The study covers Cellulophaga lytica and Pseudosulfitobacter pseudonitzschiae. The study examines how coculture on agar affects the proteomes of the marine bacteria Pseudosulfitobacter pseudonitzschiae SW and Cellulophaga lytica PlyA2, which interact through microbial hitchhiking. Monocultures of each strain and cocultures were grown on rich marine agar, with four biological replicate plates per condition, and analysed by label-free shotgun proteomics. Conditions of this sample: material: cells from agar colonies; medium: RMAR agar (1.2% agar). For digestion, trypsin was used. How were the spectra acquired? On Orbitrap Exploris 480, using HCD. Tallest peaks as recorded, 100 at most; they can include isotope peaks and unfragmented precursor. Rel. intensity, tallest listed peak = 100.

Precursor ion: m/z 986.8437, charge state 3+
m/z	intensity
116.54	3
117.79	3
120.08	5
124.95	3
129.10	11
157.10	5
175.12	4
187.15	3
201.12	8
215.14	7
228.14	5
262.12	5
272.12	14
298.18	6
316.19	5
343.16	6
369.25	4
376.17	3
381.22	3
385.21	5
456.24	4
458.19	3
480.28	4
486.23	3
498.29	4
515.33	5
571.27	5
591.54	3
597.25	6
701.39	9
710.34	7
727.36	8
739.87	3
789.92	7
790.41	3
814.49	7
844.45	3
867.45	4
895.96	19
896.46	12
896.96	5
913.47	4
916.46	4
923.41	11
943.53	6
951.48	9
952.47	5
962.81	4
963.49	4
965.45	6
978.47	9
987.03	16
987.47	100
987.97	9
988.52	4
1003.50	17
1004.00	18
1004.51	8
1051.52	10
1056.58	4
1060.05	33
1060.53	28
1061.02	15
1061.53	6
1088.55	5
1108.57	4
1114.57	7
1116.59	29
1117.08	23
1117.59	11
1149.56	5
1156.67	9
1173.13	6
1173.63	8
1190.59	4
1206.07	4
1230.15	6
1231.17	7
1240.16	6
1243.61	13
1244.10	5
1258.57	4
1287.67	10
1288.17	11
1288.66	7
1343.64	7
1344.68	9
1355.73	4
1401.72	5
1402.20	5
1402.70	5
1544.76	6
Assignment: GVDIDNLIISQPDHGEQALEIADNLIR (confidence 0.99)
Elemental formula: C127H208N36O45 | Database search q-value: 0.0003 | Protein match: Protein RecA (recA, F0RHY0) | Location: 129-155 | Protein's organism: Cellulophaga lytica | Specificity: one end was not made by the enzyme | Stretches of unproven order: G1-V2, S10-Q11, P12-D13, H14-Q17, A18-L19, A22-D23, N24-I26
What each peak is: 175.12 -> y1 +R, 515.33 -> y4 +NLI, 701.39 -> y6 +AD, 814.49 -> y7 +I, 943.53 -> y8 +E, 789.92 -> y14^2, 895.96 -> y16^2 +PD, 1003.50 -> y18^2 +SQ, 1060.05 -> y19^2 +I, 1116.59 -> y20^2 +I, 1173.13 -> y21^2 +L, 1230.15 -> y22^2 +N, 1287.67 -> y23^2 +D, 1401.72 -> y25^2 +DI, 157.10 -> b2 +GV, 272.12 -> b3 +D, 385.21 -> b4 +I, 727.36 -> b7 +DNL, 916.46 -> b17^2, 951.48 -> y17-NH3^2, 1051.52 -> y19-NH3^2, 597.25 -> b6-NH3, 710.34 -> b7-NH3, 129.10 -> a2, 201.12 -> int(IS), 228.14 -> int(NL), 343.16 -> int(IDN), 456.24 -> int(IDNL), 896.46 -> y16^2 isotope, 896.96 -> y16^2 2nd isotope, 1004.00 -> y18^2 isotope, 1004.51 -> y18^2 2nd isotope, 1173.63 -> y21^2 isotope, 1288.17 -> y23^2 isotope, 1288.66 -> y23^2 2nd isotope